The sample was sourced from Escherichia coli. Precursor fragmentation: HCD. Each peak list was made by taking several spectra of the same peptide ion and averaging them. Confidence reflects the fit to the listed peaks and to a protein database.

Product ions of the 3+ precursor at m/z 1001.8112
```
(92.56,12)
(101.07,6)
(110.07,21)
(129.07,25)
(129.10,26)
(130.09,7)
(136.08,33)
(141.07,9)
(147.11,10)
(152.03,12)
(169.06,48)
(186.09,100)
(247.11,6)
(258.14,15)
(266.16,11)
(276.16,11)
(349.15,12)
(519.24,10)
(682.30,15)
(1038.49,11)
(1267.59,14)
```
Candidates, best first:
#1 GQYSELQNHHKTEALTQNNKYNEEK [high, 90%]
PTMs: none | Calculated mass: 3002.4118 Da | Matched intensity: 85% | Protein match: Protein TraG (traG, P33790) | Location: 888-912
Peak identities:
186.09  b2+
169.06  b2-NH3+
136.08  immonium Y
129.10  y1-H2O+
110.07  immonium H
682.30  y5+
258.14  y2-H2O+
1267.59  y10+
349.15  b3+
276.16  y2+
1038.49  y8+
266.16  HK internal
519.24  y4+
147.11  y1+
130.09  y1-NH3+
101.07  immonium Q